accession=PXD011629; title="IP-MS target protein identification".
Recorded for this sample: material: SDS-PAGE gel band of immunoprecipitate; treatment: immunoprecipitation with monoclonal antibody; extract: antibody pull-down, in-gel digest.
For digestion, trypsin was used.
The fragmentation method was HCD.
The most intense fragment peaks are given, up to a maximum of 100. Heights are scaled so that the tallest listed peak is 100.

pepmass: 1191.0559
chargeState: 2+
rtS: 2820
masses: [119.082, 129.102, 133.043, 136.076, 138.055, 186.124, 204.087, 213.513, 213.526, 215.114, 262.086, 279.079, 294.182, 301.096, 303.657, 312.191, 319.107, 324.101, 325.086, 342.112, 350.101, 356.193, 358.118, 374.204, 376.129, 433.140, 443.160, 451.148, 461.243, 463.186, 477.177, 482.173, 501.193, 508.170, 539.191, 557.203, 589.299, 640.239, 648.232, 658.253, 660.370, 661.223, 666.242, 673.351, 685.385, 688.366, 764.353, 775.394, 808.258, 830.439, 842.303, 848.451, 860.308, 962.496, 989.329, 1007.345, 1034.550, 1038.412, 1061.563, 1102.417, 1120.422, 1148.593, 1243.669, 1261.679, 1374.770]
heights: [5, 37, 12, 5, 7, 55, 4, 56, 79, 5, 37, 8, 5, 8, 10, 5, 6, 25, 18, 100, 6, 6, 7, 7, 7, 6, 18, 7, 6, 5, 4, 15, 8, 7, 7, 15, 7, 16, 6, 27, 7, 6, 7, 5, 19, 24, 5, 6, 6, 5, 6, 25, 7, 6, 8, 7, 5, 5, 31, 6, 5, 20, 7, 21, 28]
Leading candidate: STGKPTLYNVSLIM(ox)SDTGGTC(cam)Y
Conf.: 99%
Could also be: none in contention
PTMs: oxidation on M14 and carbamidomethylation on C21
Monoisotopic mass: 2380.0927 Da
Error: +1.9 ppm
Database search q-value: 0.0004
Neutral mass: 2380.097 Da
Labelled peaks: 342.112 (y2 +C(cam)Y); 443.160 (y3 +T); 557.203 (y5 +GG); 658.253 (y6 +T); 860.308 (y8 +SD); 1007.345 (y9 +M(ox)); 1120.422 (y10 +I); 374.204 (b4); 685.385 (b7 +PTL); 848.451 (b8 +Y); 962.496 (b9 +N); 1061.563 (b10 +V); 1148.593 (b11 +S); 1261.679 (b12 +L); 1374.770 (b13 +I); 324.101 (y2-H2O); 482.173 (y4-H2O); 539.191 (y5-H2O); 640.239 (y6-H2O); 842.303 (y8-H2O); 989.329 (y9-H2O); 1102.417 (y10-H2O); 356.193 (b4-H2O); 830.439 (b8-H2O); 1243.669 (b12-H2O); 186.124 (int. GK); 262.086 (int. TC(cam)); 294.182 (int. PTL-H2O); 301.096 (int. GTC(cam)-H2O); 312.191 (int. PTL); 319.107 (int. GTC(cam)); 350.101 (int. M(ox)SD); 376.129 (int. GGTC(cam)); 451.148 (int. M(ox)SDT); 461.243 (int. SLIM(ox)); 463.186 (int. IM(ox)SD); 589.299 (int. PTLYN); 688.366 (int. PTLYNV); 133.043 (Imm-C(cam)); 136.076 (Imm-Y)